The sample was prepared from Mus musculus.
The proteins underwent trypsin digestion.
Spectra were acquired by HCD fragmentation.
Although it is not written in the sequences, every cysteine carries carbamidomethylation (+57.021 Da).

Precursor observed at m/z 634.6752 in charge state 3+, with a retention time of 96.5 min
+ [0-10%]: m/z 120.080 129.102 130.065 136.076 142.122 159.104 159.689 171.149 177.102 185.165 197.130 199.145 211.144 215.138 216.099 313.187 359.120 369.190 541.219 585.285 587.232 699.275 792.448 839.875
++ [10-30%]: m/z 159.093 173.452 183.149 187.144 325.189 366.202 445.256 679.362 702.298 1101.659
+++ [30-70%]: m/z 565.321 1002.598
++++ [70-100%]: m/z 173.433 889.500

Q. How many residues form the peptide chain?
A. Residues: 17.

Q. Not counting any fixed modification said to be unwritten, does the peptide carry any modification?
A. Modifications to report: none.

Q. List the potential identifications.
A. LTEDENVVLPINPHVGR - 99%

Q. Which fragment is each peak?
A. {"y5": 565.321, "y6": 679.362, "y7": 792.448, "y8": 889.500, "y8++": 445.256, "y9": 1002.598, "y10": 1101.659, "b2": 215.138, "b6": 702.298, "b2-H2O": 197.130, "a2": 187.144, "int(VV-CO)": 171.149, "int(LP-CO)": 183.149, "int(VV)": 199.145, "int(LP)": 211.144, "int(NVV)": 313.187, "int(PIN)": 325.189, "int(DEN)": 359.120}

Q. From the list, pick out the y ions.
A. y5, y6, y7, y8, y9 and y10.